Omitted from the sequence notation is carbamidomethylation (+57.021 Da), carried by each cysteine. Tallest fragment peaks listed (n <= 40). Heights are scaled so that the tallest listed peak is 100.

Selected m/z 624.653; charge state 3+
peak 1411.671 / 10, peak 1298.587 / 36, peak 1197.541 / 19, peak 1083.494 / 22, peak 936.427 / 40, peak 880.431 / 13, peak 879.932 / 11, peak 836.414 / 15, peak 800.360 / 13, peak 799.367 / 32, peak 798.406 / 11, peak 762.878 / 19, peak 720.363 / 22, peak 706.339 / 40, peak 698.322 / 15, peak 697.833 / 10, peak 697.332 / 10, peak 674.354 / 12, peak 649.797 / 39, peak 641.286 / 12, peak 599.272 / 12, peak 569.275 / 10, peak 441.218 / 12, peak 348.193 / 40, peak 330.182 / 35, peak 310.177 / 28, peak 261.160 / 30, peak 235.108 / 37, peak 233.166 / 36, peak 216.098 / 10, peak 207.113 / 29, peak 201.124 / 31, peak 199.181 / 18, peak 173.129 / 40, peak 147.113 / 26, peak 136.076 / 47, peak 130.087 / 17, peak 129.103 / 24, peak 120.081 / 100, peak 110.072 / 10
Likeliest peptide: ISFLITNFHTEQMYK (prob. 99%)
Formula: C87H130N20O24S | Matched intensity: 92% | Taxon: Homo sapiens
Identified fragments:
peak 1411.671 / 10 = y11, peak 1298.587 / 36 = y10, peak 1197.541 / 19 = y9, peak 1083.494 / 22 = y8, peak 936.427 / 40 = y7, peak 880.431 / 13 = y14++ M+1, peak 879.932 / 11 = y14++, peak 836.414 / 15 = y13++, peak 800.360 / 13 = none, peak 799.367 / 32 = y6, peak 798.406 / 11 = none, peak 762.878 / 19 = y12++, peak 720.363 / 22 = none, peak 706.339 / 40 = y11++, peak 698.322 / 15 = y5, peak 697.833 / 10 = y11-H2O++ M+1, peak 697.332 / 10 = y11-H2O++, peak 674.354 / 12 = none, peak 649.797 / 39 = y10++, peak 641.286 / 12 = y10-NH3++, peak 599.272 / 12 = y9++, peak 569.275 / 10 = y4, peak 441.218 / 12 = y3, peak 348.193 / 40 = b3, peak 330.182 / 35 = b3-H2O, peak 310.177 / 28 = y2, peak 261.160 / 30 = internal FL, peak 235.108 / 37 = internal SF, peak 233.166 / 36 = internal FL-CO, peak 216.098 / 10 = internal TN, peak 207.113 / 29 = internal SF-CO, peak 201.124 / 31 = b2, peak 199.181 / 18 = none, peak 173.129 / 40 = a2, peak 147.113 / 26 = y1, peak 136.076 / 47 = imm(Y), peak 130.087 / 17 = y1-NH3, peak 129.103 / 24 = y1-H2O, peak 120.081 / 100 = imm(F), peak 110.072 / 10 = imm(H)

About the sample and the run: The sample under study is from Homo sapiens. MS/MS fragmentation: HCD.